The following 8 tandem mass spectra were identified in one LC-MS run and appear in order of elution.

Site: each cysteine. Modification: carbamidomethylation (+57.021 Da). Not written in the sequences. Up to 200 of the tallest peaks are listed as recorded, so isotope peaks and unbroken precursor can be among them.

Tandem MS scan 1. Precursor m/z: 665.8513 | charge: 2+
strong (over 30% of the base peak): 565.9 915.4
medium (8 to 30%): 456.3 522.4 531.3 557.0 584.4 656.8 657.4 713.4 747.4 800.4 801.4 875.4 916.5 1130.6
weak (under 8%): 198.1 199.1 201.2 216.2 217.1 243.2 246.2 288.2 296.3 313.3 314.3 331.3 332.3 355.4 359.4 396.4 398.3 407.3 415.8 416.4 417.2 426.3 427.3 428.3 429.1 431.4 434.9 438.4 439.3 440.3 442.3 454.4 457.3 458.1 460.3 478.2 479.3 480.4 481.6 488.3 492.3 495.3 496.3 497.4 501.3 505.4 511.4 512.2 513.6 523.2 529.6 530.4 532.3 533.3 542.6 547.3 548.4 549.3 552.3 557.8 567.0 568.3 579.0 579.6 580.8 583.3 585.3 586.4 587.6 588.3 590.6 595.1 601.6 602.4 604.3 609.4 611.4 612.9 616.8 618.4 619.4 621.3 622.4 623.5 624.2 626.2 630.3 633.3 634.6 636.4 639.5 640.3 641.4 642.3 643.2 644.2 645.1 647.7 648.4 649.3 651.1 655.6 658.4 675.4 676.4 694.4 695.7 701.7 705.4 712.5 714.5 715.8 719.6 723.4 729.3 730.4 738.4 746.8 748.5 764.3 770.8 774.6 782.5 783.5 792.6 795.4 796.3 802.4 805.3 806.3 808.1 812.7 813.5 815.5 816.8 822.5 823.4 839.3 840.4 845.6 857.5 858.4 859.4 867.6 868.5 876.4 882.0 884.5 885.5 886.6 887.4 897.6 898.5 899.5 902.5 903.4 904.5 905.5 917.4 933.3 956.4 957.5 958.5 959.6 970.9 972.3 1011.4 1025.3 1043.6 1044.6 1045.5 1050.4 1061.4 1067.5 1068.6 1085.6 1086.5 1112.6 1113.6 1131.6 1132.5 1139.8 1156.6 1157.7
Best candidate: SISKDSEQPLAR (0.99)
PTMs: none; Calculated mass: 1329.6888 Da
Fragment ions: 565.9 y10 2+ | 915.4 y8 | 800.4 y7 | 456.3 y4 | 656.8 prec-H2O 2+ | 584.4 y5 | 916.5 y8 M+1 | 522.4 y9 2+ | 1130.6 y10 | 557.0 y10-H2O 2+ | 747.4 b7 | 531.3 b5 | 801.4 y7 M+1 | 875.4 b8 | 713.4 y6 | 585.3 y5 M+1 | 1131.6 y10 M+1 | 457.3 y4 M+1 | 748.5 b7 M+1 | 897.6 y8-H2O | 1043.6 y9 | 622.4 y11 2+ | 1156.6 b11 | 1085.6 b10 | 618.4 b6 | 876.4 b8 M+1 | 532.3 b5 M+1 | 714.5 y6 M+1 | 858.4 b8-NH3 | 729.3 b7-H2O | 1044.6 y9 M+1 | 619.4 b6 M+1 | 1157.7 b11 M+1 | 1086.5 b10 M+1 | 730.4 b7-H2O M+1 | 859.4 b8-NH3 M+1

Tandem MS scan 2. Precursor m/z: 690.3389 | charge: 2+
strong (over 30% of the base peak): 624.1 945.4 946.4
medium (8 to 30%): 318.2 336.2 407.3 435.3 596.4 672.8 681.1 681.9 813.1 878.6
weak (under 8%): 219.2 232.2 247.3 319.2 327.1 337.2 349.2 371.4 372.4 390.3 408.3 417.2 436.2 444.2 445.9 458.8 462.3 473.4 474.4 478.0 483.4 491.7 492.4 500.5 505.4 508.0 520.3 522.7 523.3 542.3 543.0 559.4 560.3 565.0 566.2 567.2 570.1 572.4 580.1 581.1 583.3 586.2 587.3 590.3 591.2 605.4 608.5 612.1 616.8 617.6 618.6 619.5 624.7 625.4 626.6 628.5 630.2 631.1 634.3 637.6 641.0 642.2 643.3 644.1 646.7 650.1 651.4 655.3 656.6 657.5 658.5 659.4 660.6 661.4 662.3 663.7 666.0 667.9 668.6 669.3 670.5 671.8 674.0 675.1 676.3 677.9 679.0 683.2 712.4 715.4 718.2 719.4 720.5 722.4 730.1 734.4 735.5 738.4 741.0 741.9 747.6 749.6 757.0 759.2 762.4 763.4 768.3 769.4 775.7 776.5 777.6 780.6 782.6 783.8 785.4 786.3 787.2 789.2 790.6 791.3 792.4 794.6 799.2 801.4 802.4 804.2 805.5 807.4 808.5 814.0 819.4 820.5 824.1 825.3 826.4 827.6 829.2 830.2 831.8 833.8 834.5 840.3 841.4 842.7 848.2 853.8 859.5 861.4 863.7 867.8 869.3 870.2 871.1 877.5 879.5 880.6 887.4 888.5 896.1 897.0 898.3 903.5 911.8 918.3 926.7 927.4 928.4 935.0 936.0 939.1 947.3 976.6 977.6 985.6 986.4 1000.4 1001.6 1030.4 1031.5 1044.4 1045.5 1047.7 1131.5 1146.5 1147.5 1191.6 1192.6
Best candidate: STFVPEEQLDSK (0.99)
PTMs: none; Calculated mass: 1378.6616 Da
Fragment ions: 945.4 y8 | 946.4 y8 M+1 | 681.1 prec-H2O 2+ | 435.3 b4 | 318.2 b3-H2O | 336.2 b3 | 596.4 y10 2+ | 407.3 a4 | 762.4 a7 | 417.2 b4-H2O | 1191.6 y10 | 590.3 y5 | 1146.5 b10 | 436.2 b4 M+1 | 1147.5 b10 M+1 | 591.2 y5 M+1 | 1192.6 y10 M+1

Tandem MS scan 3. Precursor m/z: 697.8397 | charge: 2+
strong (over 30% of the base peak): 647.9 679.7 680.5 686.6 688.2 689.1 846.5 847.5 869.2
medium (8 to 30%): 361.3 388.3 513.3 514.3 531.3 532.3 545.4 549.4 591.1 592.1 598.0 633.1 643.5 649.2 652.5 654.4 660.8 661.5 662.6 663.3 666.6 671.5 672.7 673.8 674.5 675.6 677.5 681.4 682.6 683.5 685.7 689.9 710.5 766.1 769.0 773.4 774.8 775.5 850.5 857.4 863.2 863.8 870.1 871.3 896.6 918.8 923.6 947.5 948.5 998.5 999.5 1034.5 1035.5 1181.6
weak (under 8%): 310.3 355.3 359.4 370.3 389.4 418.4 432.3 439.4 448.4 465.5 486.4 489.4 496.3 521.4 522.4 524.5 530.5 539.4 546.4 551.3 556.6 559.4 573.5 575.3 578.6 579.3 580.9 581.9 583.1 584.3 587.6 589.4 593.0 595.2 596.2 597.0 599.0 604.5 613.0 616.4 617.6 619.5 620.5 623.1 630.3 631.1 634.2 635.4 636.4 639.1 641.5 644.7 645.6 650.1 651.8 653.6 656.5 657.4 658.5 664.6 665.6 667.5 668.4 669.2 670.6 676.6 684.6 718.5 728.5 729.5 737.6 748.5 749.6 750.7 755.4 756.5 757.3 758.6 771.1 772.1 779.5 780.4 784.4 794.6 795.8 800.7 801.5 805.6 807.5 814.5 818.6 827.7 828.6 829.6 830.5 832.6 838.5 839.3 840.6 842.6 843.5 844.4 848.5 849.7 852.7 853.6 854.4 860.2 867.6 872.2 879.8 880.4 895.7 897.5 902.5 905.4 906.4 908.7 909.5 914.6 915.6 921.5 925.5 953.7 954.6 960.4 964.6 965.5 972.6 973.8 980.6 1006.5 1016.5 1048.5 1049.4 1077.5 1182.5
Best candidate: VNFSTPEMAATAR (0.99)
PTMs: none; Calculated mass: 1393.6660 Da
Fragment ions: 846.5 y8 | 689.1 prec-H2O 2+ | 847.5 y8 M+1 | 531.3 b5-H2O | 947.5 y9 | 1034.5 y10 | 549.4 b5 | 775.5 b7 | 1181.6 y11 | 361.3 b3 | 948.5 y9 M+1 | 1035.5 y10 M+1 | 1182.5 y11 M+1 | 906.4 b8 | 1048.5 b10 | 489.4 y5 | 1049.4 b10 M+1

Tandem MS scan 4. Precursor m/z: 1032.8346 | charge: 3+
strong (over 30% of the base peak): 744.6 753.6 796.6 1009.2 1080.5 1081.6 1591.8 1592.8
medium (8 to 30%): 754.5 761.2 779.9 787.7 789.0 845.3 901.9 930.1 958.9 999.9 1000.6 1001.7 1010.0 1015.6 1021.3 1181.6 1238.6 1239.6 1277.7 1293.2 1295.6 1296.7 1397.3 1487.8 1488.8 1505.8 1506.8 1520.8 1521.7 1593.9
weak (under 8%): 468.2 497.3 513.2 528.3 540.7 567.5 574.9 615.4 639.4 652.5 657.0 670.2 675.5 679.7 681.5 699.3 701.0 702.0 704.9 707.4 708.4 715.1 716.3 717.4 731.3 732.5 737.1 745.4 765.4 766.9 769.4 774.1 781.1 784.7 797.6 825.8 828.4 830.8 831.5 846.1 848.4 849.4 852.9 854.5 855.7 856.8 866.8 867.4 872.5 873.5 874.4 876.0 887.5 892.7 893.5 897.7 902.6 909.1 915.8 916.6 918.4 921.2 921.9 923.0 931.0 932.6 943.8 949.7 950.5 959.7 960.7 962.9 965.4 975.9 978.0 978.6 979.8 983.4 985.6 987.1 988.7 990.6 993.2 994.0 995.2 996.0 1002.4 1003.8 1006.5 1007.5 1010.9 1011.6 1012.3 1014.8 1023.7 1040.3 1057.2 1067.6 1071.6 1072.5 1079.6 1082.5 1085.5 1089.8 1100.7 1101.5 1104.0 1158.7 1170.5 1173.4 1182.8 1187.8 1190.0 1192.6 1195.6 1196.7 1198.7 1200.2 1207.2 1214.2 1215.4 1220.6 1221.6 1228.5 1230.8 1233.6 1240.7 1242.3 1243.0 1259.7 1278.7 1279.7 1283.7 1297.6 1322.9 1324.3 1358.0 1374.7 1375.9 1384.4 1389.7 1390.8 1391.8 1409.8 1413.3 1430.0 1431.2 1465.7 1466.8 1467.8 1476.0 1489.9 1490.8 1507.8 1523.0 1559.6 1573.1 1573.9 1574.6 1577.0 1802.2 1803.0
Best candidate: AEQALTSGNLDKEYAPIGGTPEFCLESAK (0.99)
PTMs: only the fixed ones; Calculated mass: 3095.4757 Da
Fragment ions: 753.6 y14 2+ | 1080.5 y9 | 1009.2 b20 2+ | 1591.8 b15 | 744.6 y14-H2O 2+ | 796.6 b15 2+ | 1592.8 b15 M+1 | 1081.6 y9 M+1 | 1295.6 y12 | 789.0 y15 2+ | 1238.6 y11 | 901.9 b17 2+ | 845.3 b16 2+ | 1505.8 y14 | 930.1 b18 2+ | 761.2 b14 2+ | 1296.7 y12 M+1 | 1487.8 y14-H2O | 999.9 b20-H2O 2+ | 1488.8 y14-H2O M+1 | 1521.7 b14 M+1 | 1506.8 y14 M+1 | 1181.6 y10 | 1520.8 b14 | 958.9 b19 2+ | 779.9 y15-H2O 2+ | 983.4 y8 | 513.2 b5 | 707.4 y6 | 872.5 b9

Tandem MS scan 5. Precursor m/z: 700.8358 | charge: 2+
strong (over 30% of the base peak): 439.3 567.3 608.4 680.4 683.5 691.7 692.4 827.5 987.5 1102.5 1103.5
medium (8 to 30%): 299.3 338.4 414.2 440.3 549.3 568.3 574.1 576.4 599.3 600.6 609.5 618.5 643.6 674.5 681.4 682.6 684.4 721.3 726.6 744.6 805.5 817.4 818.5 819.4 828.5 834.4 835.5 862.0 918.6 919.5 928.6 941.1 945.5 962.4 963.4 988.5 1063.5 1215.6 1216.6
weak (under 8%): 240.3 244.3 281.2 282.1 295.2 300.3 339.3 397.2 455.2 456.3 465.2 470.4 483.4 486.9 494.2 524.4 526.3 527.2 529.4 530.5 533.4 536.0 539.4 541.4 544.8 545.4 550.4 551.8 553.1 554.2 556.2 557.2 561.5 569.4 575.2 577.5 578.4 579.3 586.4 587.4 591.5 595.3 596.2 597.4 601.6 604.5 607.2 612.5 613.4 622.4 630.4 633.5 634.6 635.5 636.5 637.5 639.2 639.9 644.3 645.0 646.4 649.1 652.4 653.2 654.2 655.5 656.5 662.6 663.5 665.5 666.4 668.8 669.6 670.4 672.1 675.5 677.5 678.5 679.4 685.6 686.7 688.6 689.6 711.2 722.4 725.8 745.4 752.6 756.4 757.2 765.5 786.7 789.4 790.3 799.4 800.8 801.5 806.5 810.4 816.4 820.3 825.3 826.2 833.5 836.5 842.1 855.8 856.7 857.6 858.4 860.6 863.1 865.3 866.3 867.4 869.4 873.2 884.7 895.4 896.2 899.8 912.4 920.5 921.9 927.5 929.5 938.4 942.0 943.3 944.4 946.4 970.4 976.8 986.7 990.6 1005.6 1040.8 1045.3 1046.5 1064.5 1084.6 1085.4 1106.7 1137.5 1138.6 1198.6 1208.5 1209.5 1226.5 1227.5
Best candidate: NALDCFLQTYR (0.99)
PTMs: only the fixed ones; Calculated mass: 1399.6554 Da
Fragment ions: 1102.5 y8 | 567.3 y4 | 608.4 y9 2+ | 439.3 y3 | 691.7 prec-H2O 2+ | 1103.5 y8 M+1 | 987.5 y7 | 680.4 y5 | 827.5 y6 | 834.4 b7 | 1215.6 y9 | 962.4 b8 | 817.4 b7-NH3 | 988.5 y7 M+1 | 1216.6 y9 M+1 | 299.3 b3 | 568.3 y4 M+1 | 945.5 b8-NH3 | 414.2 b4 | 1063.5 b9 | 818.5 b7-NH3 M+1 | 681.4 y5 M+1 | 721.3 b6 | 828.5 y6 M+1 | 835.5 b7 M+1 | 963.4 b8 M+1 | 440.3 y3 M+1 | 549.3 y4-H2O | 574.1 b5 | 1226.5 b10 | 1046.5 b9-NH3 | 1064.5 b9 M+1 | 946.4 b8-NH3 M+1 | 816.4 b7-H2O | 722.4 b6 M+1 | 282.1 b3-NH3 | 281.2 b3-H2O | 944.4 b8-H2O | 557.2 b5-NH3 | 575.2 b5 M+1 | 1227.5 b10 M+1 | 556.2 b5-H2O | 397.2 b4-NH3

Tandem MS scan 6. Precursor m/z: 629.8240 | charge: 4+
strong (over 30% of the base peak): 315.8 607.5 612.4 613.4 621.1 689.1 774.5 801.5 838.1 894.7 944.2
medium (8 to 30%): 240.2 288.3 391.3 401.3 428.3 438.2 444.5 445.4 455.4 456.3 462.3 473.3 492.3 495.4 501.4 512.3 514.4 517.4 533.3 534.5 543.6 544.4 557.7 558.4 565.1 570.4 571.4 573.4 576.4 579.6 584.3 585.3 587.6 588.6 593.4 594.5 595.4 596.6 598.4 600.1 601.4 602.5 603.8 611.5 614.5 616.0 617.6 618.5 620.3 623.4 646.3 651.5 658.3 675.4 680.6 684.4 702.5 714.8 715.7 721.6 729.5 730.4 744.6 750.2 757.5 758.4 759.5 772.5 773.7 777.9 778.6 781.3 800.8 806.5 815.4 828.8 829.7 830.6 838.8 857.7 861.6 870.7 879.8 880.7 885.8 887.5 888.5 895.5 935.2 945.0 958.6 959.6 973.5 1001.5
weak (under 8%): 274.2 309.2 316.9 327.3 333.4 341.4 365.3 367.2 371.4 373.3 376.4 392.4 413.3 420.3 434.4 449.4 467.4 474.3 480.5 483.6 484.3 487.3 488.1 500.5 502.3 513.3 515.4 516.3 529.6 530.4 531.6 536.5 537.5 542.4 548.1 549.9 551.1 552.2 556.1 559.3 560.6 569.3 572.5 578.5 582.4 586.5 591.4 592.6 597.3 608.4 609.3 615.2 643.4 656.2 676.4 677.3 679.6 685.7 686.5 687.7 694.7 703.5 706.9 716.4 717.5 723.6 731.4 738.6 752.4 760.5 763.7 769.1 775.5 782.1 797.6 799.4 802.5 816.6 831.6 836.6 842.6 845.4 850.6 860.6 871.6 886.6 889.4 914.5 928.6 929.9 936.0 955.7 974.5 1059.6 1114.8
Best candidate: AKPYDGDLLLAECDILVPAASER (0.99)
PTMs: only the fixed ones; Calculated mass: 2515.2628 Da
Fragment ions: 944.2 b17 2+ | 894.7 b16 2+ | 315.8 y6 2+ | 838.1 b15 2+ | 533.3 y5 | 772.5 y14 2+ or b14-H2O 2+ | 462.3 y4 | 579.6 b11 2+ | 729.5 y7 | 616.0 y11 2+ | 680.6 y12 2+ | 534.5 y5 M+1 | 288.3 b5 2+ | 973.5 b9 | 391.3 y3 | 974.5 b9 M+1

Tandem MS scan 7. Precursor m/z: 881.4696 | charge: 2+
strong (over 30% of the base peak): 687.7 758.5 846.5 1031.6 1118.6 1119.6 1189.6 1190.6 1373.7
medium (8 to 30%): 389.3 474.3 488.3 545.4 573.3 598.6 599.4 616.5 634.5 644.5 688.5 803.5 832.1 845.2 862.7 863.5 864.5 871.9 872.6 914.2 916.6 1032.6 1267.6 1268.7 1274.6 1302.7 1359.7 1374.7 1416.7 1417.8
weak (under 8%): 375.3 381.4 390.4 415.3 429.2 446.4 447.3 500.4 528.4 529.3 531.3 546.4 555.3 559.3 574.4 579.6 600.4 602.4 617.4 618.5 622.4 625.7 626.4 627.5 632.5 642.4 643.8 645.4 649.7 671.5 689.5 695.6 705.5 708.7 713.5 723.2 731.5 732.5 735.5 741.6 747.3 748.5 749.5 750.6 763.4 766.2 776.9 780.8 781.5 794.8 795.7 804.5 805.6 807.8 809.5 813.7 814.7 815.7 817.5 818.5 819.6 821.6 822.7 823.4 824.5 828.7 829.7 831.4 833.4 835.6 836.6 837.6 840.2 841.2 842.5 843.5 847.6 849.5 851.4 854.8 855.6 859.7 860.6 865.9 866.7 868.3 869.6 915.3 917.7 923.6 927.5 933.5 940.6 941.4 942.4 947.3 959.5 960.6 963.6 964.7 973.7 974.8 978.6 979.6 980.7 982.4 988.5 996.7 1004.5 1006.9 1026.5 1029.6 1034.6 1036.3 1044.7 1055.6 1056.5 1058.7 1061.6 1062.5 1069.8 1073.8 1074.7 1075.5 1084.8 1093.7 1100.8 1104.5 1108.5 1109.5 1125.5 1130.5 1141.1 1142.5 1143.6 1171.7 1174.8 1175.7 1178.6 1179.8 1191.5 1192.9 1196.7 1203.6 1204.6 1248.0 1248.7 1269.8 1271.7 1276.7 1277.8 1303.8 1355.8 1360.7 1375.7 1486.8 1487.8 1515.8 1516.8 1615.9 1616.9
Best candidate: VFVGGLASDIDEAVLEK (0.99)
PTMs: none; Calculated mass: 1760.9196 Da
Fragment ions: 1118.6 y10 | 1189.6 y11 | 846.5 b9 | 758.5 y15 2+ | 1031.6 y9 | 1190.6 y11 M+1 | 1119.6 y10 M+1 | 1373.7 b14 | 688.5 y6 | 1416.7 y14 | 803.5 y7 | 916.6 y8 | 644.5 b7 | 1374.7 b14 M+1 | 872.6 prec-H2O 2+ | 389.3 y3 | 573.3 b6 | 545.4 a6 | 1417.8 y14 M+1 | 1359.7 y13 | 1032.6 y9 M+1 | 1302.7 y12 | 832.1 y16 2+ | 488.3 y4 | 1274.6 b13 | 626.4 b7-H2O | 559.3 y5 | 804.5 y7 M+1 | 1515.8 y15 | 574.4 b6 M+1 | 959.5 b10 | 847.6 b9 M+1 | 917.7 y8 M+1 | 1203.6 b12 | 731.5 b8 | 1360.7 y13 M+1 | 1516.8 y15 M+1 | 645.4 b7 M+1 | 689.5 y6 M+1 | 1487.8 b15 M+1 | 390.4 y3 M+1 | 1486.8 b15 | 627.5 b7-H2O M+1 | 732.5 b8 M+1 | 1074.7 b11 | 1303.8 y12 M+1 | 1615.9 b16 | 1616.9 b16 M+1 | 1204.6 b12 M+1

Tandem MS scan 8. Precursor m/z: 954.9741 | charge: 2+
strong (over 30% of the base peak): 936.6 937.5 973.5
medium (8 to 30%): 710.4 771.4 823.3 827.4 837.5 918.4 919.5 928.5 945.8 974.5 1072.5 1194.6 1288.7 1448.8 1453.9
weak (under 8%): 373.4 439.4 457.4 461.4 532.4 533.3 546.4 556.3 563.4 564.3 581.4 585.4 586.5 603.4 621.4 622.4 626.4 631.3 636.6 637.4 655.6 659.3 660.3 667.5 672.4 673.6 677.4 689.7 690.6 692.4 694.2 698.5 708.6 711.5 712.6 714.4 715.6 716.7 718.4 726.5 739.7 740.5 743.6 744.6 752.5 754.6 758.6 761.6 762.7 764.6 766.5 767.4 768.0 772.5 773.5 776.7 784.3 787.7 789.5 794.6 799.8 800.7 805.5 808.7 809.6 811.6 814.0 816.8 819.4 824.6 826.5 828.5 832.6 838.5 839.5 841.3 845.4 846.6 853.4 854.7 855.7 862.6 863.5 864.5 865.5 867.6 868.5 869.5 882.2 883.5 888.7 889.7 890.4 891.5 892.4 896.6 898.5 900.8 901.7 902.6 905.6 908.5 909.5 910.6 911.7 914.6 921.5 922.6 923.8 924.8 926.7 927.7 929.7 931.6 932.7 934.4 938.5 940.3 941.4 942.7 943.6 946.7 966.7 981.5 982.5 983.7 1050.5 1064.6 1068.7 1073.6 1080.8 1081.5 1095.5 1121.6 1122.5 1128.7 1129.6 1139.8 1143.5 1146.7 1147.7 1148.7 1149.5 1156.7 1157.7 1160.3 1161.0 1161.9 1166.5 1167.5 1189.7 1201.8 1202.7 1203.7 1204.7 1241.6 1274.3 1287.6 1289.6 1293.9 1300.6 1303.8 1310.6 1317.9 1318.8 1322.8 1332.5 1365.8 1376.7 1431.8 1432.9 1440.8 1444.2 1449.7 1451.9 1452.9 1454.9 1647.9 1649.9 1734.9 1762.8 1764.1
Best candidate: FSLLCSEVPDCDLLLK (0.99)
PTMs: only the fixed ones; Calculated mass: 1907.9373 Da
Fragment ions: 973.5 y8 | 936.6 b8 | 937.5 b8 M+1 | 1072.5 y9 | 1288.7 y11 | 945.8 prec-H2O 2+ | 974.5 y8 M+1 | 918.4 b8-H2O | 1448.8 y12 | 919.5 b8-H2O M+1 | 837.5 b7 | 1073.6 y9 M+1 | 621.4 b5 | 761.6 y6 | 1762.8 b15 | 819.4 b7-H2O | 1449.7 y12 M+1 | 1289.6 y11 M+1 | 373.4 y3 | 838.5 b7 M+1 | 622.4 b5 M+1 | 461.4 b4 | 603.4 b5-H2O | 762.7 y6 M+1

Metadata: The sample derives from Magallana gigas. The sample was digested using trypsin. How were the ions fragmented? By CID. Fragments were measured at unit resolution, so match them within 0.5 m/z.